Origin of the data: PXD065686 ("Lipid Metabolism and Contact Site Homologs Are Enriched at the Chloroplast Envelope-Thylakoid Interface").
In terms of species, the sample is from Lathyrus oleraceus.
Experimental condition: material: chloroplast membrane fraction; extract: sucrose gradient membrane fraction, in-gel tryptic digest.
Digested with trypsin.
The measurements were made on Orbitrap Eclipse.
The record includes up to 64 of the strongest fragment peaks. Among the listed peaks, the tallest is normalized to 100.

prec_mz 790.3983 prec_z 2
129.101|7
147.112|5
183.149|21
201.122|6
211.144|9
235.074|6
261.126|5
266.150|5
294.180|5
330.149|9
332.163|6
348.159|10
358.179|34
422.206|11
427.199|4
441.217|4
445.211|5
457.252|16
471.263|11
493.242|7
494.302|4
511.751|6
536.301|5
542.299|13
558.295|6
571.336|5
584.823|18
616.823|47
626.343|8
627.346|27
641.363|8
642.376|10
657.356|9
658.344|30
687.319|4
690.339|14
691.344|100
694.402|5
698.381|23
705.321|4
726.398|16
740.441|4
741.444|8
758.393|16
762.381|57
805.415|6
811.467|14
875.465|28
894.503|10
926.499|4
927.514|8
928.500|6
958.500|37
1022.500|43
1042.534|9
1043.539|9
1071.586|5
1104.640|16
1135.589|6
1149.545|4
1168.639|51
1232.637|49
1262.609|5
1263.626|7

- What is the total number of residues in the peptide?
  It has 14 residues.

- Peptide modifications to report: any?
  Yes. To report: dioxidation on M6 and oxidation on M12.

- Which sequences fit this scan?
  * ISMPIM[Dioxidation]IAPTAM[Oxidation]QK (85%)

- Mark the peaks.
  147.112: y1, 422.206: y3, 493.242: y4, 691.344: y6, 762.381: y7, 875.465: y8, 690.339: y12^2, 201.122: b2, 332.163: b3, 542.299: b5, 705.321: b6, 129.101: y1-H2O, 627.346: y6-CH4SO, 698.381: y7-CH4SO, 811.467: y8-CH4SO, 658.344: y12-CH4SO^2, 687.319: b6-H2O, 758.393: prec-CH4SO^2, 348.159: int. M[Dioxidation]IA, 445.211: int. M[Dioxidation]IAP, 558.295: int. PIM[Dioxidation]IA

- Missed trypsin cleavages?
  Missed sites: 0.